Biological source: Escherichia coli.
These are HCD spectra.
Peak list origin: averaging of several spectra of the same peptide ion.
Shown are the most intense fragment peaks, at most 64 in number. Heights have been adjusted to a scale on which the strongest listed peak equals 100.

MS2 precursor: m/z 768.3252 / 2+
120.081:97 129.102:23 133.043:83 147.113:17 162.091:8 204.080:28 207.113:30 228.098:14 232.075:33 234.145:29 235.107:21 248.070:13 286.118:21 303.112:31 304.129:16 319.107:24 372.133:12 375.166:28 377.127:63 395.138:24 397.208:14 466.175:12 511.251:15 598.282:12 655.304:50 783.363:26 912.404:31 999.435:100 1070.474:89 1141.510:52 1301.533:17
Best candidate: FSC(cam)AASEQGSNYSK
Estimated confidence: secure, 99%
Alternatives: none found
Calculated mass: 1534.6358 Da | Matched intensity: 90% | Backbone bonds with an ion: 12 of 13 | Residues whose order the peaks leave open: F1-S2
Peak annotations:
147.113,y1
234.145,y2
397.208,y3
511.251,y4
598.282,y5
655.304,y6
783.363,y7
912.404,y8
999.435,y9
1070.474,y10
1141.510,y11
1301.533,y12
235.107,b2
395.138,b3
466.175,b4
129.102,y1-H2O
377.127,b3-H2O
207.113,a2
204.080,internal-C(cam)A-CO
232.075,internal-C(cam)A
248.070,internal-SC(cam)
303.112,internal-C(cam)AA
319.107,internal-SC(cam)A
120.081,Imm-F
133.043,Imm-C(cam)